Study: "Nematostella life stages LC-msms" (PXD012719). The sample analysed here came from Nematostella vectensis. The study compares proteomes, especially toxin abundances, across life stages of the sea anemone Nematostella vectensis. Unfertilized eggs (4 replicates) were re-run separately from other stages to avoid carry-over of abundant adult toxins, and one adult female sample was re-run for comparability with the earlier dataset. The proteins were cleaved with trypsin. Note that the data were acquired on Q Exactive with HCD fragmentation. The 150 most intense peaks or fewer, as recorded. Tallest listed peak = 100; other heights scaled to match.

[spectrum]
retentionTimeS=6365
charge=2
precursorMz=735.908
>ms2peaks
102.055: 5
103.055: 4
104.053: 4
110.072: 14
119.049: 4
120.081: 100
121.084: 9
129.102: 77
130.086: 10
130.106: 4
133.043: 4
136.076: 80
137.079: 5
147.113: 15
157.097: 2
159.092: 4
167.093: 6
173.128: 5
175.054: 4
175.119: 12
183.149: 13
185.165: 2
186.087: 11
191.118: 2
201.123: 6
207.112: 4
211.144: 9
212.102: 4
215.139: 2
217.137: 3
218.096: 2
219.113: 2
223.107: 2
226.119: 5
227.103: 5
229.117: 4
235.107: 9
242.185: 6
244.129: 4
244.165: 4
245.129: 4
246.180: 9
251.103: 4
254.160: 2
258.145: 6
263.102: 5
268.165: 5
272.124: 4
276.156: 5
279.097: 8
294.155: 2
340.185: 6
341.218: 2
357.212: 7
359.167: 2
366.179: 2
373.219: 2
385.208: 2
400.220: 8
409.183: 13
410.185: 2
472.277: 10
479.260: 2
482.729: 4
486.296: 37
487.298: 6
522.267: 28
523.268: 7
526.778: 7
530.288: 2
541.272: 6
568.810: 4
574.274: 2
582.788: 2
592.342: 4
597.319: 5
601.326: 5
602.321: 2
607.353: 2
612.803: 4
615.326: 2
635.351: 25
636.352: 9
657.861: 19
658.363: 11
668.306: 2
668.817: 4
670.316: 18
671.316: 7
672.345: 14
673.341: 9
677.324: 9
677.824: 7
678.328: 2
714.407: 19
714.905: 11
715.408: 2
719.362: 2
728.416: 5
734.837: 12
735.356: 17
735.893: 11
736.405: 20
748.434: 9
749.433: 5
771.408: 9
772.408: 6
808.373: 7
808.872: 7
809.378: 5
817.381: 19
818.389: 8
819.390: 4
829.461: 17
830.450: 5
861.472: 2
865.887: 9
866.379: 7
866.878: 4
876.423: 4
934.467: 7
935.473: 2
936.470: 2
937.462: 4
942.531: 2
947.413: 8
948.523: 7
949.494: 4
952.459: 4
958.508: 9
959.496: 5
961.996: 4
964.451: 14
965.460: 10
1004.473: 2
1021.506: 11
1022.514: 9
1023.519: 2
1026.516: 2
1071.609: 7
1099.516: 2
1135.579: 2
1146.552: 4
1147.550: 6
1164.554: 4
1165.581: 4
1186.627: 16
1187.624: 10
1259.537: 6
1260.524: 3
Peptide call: (+43.01)-IKDLETLEPLEK (probable, 90%)
Calculated monoisotopic mass: 1469.7977 Da | Share of listed intensity explained: 24% | Bonds covered: 10 of 11 | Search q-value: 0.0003 | From protein: Acidic leucine-rich nuclear phosphoprotein 32 family member A (NEMVEDRAFT_v1g104042, A7S469) | Residues: 95-106 | Observed mass: 1469.801 Da | Order taken from the database: P9-L10
Fragment annotation: y(1) = 147.113; y(2) = 276.156; y(4) = 486.296; y(5) = 615.326; y(6) = 728.416; y(7) = 829.461; y(8) = 958.508; y(9) = 1071.609; y(10) = 1186.627; y(11)^2+ = 657.861; b(1) = 157.097; b(3) = 400.220; y(1)-NH3 = 130.086; y(2)-H2O = 258.145; y(5)-H2O = 597.319; b(2)-NH3 = 268.165; a(1) = 129.102; int. LEP = 340.185; int. KDL = 357.212; immonium E = 102.055; a(1) 13C = 130.106; y(4) 13C = 487.298; y(11)^2+ 13C = 658.363; y(10) 13C = 1187.624